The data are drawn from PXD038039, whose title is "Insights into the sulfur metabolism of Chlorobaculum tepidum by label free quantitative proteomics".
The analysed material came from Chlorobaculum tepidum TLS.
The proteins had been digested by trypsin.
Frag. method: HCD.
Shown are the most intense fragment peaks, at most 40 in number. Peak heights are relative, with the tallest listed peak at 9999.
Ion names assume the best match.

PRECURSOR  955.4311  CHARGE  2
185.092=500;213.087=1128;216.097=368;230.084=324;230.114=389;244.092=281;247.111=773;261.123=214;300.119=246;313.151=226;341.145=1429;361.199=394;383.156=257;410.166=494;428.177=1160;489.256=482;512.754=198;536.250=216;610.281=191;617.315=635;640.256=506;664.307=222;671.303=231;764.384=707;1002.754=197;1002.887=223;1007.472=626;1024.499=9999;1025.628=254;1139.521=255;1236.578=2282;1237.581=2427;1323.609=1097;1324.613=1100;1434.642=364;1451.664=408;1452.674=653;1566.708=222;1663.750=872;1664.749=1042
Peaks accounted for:
| m/z | ion |
|---|---|
| 185.092 | int. SP |
| 213.087 | int. PD |
| 216.097 | int. QS |
| 244.092 | int. DQ |
| 247.111 | b2 |
| 261.123 | int. PY |
| 300.119 | int. SPD |
| 313.151 | int. QSP |
| 341.145 | int. PDQ |
| 361.199 | y2 |
| 428.177 | int. PDQS |
| 489.256 | y3 |
| 512.754 | y7^2+ |
| 536.250 | int. PYFQ |
| 610.281 | y9-NH3^2+ |
| 617.315 | y4 |
| 640.256 | int. PDQSPD |
| 664.307 | int. PYFQQ |
| 764.384 | y5 |
| 1007.472 | y7-NH3 |
| 1024.499 | y7 |
| 1139.521 | y8 |
| 1236.578 | y9 |
| 1237.581 | y9 13C |
| 1323.609 | y10 |
| 1324.613 | y10 13C |
| 1434.642 | y11-NH3 |
| 1451.664 | y11 |
| 1452.674 | y11 13C |
| 1566.708 | y12 |
| 1663.750 | y13 |
| 1664.749 | y13 13C |
Suggested sequence: VM(+15.99)PDQSPDPYFQQWR (confidence 99%)
PTMs: oxidation on M2
Molecular formula: C86H120N22O26S
Calculated mass: 1908.8465 Da
Explained intensity: 93%
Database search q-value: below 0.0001
Protein match: arsenite-transporting ATPase (CT0980, Q8KDR5)
Species: Chlorobaculum tepidum
Residues the ladder does not order: V1-M2, P9-Y10, W14-R15